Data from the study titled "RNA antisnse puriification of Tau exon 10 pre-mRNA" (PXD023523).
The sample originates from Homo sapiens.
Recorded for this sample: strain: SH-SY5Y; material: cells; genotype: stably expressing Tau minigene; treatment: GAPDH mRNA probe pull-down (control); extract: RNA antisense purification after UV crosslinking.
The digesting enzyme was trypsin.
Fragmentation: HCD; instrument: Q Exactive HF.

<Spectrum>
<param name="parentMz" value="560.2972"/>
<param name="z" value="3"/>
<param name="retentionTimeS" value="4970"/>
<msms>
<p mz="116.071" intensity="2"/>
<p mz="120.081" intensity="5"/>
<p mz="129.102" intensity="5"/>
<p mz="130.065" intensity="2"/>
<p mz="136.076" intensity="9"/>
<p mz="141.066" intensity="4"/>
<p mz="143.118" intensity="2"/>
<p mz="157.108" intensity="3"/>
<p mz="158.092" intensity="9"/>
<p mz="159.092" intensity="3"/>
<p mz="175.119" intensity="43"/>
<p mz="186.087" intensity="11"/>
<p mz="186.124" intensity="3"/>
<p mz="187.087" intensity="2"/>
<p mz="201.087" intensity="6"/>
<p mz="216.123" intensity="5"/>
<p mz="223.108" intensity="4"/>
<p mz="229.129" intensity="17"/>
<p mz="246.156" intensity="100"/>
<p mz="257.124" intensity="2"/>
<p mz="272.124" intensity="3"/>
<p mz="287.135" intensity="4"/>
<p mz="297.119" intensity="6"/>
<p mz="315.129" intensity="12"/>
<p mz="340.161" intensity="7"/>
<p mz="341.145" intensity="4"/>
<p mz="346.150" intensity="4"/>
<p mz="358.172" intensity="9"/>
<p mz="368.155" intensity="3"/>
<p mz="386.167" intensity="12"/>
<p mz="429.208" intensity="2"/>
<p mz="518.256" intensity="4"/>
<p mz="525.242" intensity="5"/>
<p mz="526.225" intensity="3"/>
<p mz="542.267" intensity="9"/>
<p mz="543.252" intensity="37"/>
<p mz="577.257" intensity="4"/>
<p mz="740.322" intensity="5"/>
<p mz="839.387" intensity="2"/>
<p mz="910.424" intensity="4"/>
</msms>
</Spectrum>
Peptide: K[Carbamyl]LGVQTVAVYSEADR - very weak
Observed mass: 1677.870 Da
Assignments: immonium Y 136.076 | y1-H2O 157.108 | y1-NH3 158.092 | y1 175.119 | y5 577.257 | y6 740.322 | y7 839.387 | y8 910.424